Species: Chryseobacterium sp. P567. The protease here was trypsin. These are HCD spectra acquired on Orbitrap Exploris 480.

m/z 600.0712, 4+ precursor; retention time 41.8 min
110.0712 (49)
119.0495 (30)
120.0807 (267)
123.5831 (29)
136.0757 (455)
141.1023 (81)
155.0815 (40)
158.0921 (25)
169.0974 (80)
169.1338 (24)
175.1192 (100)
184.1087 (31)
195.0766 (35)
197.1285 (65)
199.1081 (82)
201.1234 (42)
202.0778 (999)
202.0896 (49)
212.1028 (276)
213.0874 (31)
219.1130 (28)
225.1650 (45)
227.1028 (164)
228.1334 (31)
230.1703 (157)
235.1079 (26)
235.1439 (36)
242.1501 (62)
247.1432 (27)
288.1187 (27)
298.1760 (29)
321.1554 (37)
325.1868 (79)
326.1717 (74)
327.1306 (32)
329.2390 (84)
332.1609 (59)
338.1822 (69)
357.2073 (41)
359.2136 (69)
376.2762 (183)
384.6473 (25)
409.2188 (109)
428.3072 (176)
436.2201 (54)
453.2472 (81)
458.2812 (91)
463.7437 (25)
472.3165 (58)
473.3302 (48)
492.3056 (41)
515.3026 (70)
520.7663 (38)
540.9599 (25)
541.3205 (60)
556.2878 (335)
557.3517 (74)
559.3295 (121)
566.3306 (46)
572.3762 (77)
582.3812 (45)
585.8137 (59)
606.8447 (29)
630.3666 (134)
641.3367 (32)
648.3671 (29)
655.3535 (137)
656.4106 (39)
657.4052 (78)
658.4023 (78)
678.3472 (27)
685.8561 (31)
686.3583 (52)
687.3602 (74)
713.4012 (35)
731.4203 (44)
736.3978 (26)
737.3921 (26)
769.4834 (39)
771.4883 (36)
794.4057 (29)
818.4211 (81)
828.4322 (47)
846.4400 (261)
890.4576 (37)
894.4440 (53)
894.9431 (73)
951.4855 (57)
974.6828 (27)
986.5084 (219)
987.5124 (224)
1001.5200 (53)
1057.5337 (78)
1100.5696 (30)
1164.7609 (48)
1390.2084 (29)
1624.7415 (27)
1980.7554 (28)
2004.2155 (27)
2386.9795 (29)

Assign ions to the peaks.
  175.1192 y1
  338.1822 y2
  409.2188 y3
  556.2878 y4
  655.3535 y5
  818.4211 y6
  986.5084 y8
  359.2136 b1
  458.2812 b2
  559.3295 b3
  630.3666 b4
  731.4203 b5
  846.4400 b6
  1057.5337 b8
  158.0921 y1-NH3
  321.1554 y2-NH3
  541.3205 b3-H2O
  713.4012 b5-H2O
  828.4322 b6-H2O
  288.1187 ATD internal
  325.1868 PNI internal
  327.1306 DPN internal
  332.1609 PAY internal
  453.2472 PNIQ internal
  566.3306 PNIQL internal
  120.0807 imm(F)
  136.0757 imm(Y)
  230.1703 whole tag
  987.5124 y8+i

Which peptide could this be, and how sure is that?
[TMT6plex]-EVTATDPNIQLPAYVFAYR, 99%

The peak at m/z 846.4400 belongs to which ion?
The peak at m/z 846.4400 belongs to b6, i.e. the first 6 residues (EVTATD), charge 1+.

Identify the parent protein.
Insulinase family protein (EG352_20160, A0AAD0YYX0, Chryseobacterium indologenes), residues 253 to 271 (other genes whose proteins hold it: 3).

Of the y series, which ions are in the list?
y1, y2, y3, y4, y5, y6 and y8.

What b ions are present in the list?
b1, b2, b3, b4, b5, b6 and b8.